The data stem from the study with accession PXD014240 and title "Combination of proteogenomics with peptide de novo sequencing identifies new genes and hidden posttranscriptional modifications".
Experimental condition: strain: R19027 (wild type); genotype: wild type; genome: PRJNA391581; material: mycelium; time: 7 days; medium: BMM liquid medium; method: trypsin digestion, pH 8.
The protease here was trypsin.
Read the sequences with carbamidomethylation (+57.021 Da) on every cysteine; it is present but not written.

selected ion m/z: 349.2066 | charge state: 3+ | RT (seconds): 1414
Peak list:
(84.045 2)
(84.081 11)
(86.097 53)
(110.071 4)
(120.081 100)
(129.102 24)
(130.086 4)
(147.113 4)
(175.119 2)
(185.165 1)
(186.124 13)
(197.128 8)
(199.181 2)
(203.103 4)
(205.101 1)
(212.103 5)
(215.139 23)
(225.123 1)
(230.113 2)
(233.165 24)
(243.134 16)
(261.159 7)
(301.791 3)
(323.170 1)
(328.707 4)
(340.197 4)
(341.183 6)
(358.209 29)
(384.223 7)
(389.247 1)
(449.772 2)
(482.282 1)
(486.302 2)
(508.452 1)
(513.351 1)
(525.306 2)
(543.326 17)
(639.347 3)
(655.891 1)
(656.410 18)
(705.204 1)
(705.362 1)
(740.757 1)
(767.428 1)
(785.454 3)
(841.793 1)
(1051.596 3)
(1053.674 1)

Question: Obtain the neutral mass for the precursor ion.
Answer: Computed: 1044.598 Da. Method: (m/z − 1.00728) × 3.

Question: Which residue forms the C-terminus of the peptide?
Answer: Lysine (K).

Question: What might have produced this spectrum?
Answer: {"FLELGKPNK": 0.99}

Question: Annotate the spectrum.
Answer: imm(E-H2O) = 84.045 | imm(K-NH3) = 84.081 | imm(L/I) = 86.097 | imm(F) = 120.081 | y1-H2O = 129.102 | y1-NH3 = 130.086 | y1 = 147.113 | GK internal = 186.124 | PN internal = 212.103 | LE-CO internal = 215.139 | LE-H2O internal = 225.123 | a2 = 233.165 | LE internal = 243.134 | b2 = 261.159 | y6^2 = 328.707 | y3-H2O = 340.197 | y3-NH3 = 341.183 | y3 = 358.209 | b7-H2O^2 = 384.223 | y8^2 = 449.772 | y4 = 486.302 | y5 = 543.326 | y6 = 656.410 | b7 = 785.454

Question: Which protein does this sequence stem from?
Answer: Protein kinase domain-containing protein (SMACR_06699, A0A8S8ZV23), residues 288 to 296.